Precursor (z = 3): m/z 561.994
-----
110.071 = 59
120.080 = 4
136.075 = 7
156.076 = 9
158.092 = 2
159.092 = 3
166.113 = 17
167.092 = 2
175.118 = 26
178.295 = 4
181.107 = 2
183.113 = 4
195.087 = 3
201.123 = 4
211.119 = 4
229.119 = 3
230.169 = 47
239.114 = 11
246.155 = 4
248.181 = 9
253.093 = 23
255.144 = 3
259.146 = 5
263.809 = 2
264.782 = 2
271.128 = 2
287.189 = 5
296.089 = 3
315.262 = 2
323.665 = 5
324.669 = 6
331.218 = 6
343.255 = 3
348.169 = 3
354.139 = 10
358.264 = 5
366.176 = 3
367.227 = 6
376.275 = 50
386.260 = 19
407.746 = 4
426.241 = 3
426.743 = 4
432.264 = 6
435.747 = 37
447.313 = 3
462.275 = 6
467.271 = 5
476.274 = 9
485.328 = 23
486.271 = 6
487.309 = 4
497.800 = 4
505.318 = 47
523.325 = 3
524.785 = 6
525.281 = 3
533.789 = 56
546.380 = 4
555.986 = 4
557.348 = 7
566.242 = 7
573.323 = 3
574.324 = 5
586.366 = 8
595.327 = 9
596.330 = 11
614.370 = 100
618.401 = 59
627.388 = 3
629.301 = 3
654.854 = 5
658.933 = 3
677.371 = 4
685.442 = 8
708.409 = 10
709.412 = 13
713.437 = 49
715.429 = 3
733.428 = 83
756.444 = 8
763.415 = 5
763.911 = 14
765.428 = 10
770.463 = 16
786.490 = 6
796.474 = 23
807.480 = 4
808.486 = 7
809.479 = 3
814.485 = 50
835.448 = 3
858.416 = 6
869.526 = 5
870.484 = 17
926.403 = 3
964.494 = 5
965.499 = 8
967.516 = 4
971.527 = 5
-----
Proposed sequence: (+229.16)-GVVEVTHDLQ(+0.98)K(+229.16) - 0.99
Modifications: a TMT 6/10/11-plex tag on the N-terminus, deamidation on Q10 and a TMT 6/10/11-plex tag on K11 | Elemental formula: C69[13C]8H128N16[15N]2O23 | Calculated monoisotopic mass: 1682.9609 Da | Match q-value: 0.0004
Fragment assignments: immonium H (110.071), internal-VT-H2O (183.113), internal-VT (201.123), internal-TH-CO (211.119), internal-VE (229.119), cleaved tag (230.169), internal-TH (239.114), internal-HD (253.093), b_1 (287.189), internal-THD (354.139), a_2 (358.264), internal-HDL (366.176), y_1 (376.275), b_2 (386.260), y_5-H2O++ (426.743), y_5++ (435.747), b_7-H2O++ (467.271), b_7++ (476.274), b_3 (485.328), y_6++ (486.271), y_2-H2O (487.309), y_2 (505.318), b_8-H2O++ (524.785), b_8++ (533.789), p-H2O+++ (555.986), b_4 (614.370), y_3 (618.401), b_10++ (654.854), a_5 (685.442), b_5 (713.437), y_4 (733.428), a_6 (786.490), b_6-H2O (796.474), b_6 (814.485), y_5 (870.484), y_6 (971.527)

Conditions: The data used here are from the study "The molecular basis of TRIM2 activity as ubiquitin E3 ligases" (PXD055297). Organisms in this study: Homo sapiens and Mus musculus. Conditions of this sample: method: TMT isobaric labelling, high pH reversed-phase fractionation, nanoLC-MS/MS DDA; fraction: fraction 10. Protease used: trypsin. Precursor fragmentation: HCD.